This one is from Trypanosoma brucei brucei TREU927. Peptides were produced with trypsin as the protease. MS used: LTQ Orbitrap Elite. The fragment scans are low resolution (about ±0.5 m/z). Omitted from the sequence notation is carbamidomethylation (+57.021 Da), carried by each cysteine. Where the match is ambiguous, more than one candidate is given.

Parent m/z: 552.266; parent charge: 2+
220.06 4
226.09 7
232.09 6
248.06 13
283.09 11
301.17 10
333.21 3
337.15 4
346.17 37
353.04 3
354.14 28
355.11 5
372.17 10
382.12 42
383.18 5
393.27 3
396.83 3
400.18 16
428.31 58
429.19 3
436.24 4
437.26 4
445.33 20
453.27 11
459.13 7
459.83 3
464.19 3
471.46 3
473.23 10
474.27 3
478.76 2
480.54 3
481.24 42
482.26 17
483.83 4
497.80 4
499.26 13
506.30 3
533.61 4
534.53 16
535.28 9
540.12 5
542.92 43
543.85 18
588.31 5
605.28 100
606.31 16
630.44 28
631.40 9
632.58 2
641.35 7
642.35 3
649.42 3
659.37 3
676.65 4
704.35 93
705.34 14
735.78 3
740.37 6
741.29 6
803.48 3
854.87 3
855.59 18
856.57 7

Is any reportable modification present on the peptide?
None to report.

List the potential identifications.
  EGNVVCVNGR, 99%

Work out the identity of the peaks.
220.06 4 ?
226.09 7 ?
232.09 6 y2
248.06 13 ?
283.09 11 b3-H2O
301.17 10 b3
333.21 3 ?
337.15 4 ?
346.17 37 y3
353.04 3 ?
354.14 28 ?
355.11 5 ?
372.17 10 a4
382.12 42 b4-H2O
383.18 5 ?
393.27 3 ?
396.83 3 ?
400.18 16 b4
428.31 58 ?
429.19 3 ?
436.24 4 ?
437.26 4 ?
445.33 20 y4
453.27 11 ?
459.13 7 ?
459.83 3 ?
464.19 3 ?
471.46 3 ?
473.23 10 ?
474.27 3 ?
478.76 2 ?
480.54 3 ?
481.24 42 b5-H2O
482.26 17 ?
483.83 4 ?
497.80 4 ?
499.26 13 b5
506.30 3 ?
533.61 4 ?
534.53 16 ?
535.28 9 ?
540.12 5 ?
542.92 43 parent-H2O(2+)
543.85 18 ?
588.31 5 y5-NH3
605.28 100 y5
606.31 16 y5 iso1
630.44 28 ?
631.40 9 ?
632.58 2 ?
641.35 7 b6-H2O
642.35 3 ?
649.42 3 ?
659.37 3 b6
676.65 4 ?
704.35 93 y6
705.34 14 y6 iso1
735.78 3 ?
740.37 6 b7-H2O
741.29 6 ?
803.48 3 y7
854.87 3 ?
855.59 18 ?
856.57 7 ?

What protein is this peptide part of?
MP18 RNA editing complex protein (Tb10.70.2090, Q38B90), residues 89 to 98.

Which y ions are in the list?
y2, y3, y4, y5, y6 and y7.

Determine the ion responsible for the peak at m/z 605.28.
It is y5 at m/z 605.28: the last 5 residues (CVNGR), charge 1+.

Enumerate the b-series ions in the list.
b3, b4, b5 and b6.